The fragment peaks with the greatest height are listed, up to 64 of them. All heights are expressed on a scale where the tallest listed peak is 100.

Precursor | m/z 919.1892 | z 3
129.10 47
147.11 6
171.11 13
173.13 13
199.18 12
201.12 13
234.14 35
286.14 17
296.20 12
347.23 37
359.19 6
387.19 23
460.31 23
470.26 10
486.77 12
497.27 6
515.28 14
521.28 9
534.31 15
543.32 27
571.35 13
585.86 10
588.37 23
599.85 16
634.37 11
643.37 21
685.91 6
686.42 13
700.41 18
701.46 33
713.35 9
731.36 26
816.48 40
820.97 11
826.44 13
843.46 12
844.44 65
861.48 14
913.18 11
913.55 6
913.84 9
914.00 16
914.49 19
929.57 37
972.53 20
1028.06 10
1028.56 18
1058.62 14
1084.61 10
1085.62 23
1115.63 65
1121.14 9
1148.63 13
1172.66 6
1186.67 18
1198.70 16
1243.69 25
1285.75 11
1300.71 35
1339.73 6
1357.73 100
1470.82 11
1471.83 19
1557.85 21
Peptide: IGDTKSEIKILSIGGGAGEIDLQILSK (almost certain)
Mods: none
Elemental formula: C121H211N31O41
Calculated mass: 2754.5379 Da
Error: +2.9 ppm
Intensity explained: 87%
Cleavages seen: 24 of 26
Organism: Homo sapiens
Precursor neutral mass: 2754.546 Da
Fragment ions: 129.10 -> y(1)-H2O, 147.11 -> y(1), 171.11 -> b(2), 173.13 -> int(LS-CO), 201.12 -> int(LS), 234.14 -> y(2), 286.14 -> b(3), 347.23 -> y(3), 359.19 -> a(4), 387.19 -> b(4), 460.31 -> y(4), 470.26 -> int(IDLQ), 486.77 -> b(9) 2+, 497.27 -> b(5)-H2O, 515.28 -> b(5), 534.31 -> b(10)-H2O 2+, 543.32 -> b(10) 2+, 571.35 -> y(5)-NH3, 588.37 -> y(5), 599.85 -> b(11) 2+, 634.37 -> b(12)-H2O 2+, 643.37 -> b(12) 2+, 701.46 -> y(6), 713.35 -> b(7)-H2O, 731.36 -> b(7), 816.48 -> y(7), 820.97 -> b(17) 2+, 826.44 -> b(8)-H2O, 844.44 -> b(8), 913.18 -> p-H2O 3+, 914.00 -> b(19) 2+, 914.49 -> b(19) 2+ iso1, 929.57 -> y(8), 1028.06 -> b(21) 2+, 1028.56 -> b(21) 2+ iso1, 1058.62 -> y(9), 1085.62 -> b(10), 1115.63 -> y(10), 1121.14 -> y(22) 2+, 1148.63 -> b(23) 2+, 1186.67 -> y(11), 1198.70 -> b(11), 1243.69 -> y(12), 1285.75 -> b(12), 1300.71 -> y(13), 1339.73 -> y(14)-H2O, 1357.73 -> y(14), 1470.82 -> y(15), 1471.83 -> y(15) iso1, 1557.85 -> y(16)

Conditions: The sample was sourced from Homo sapiens. Protease used: trypsin. The spectra were recorded with HCD fragmentation.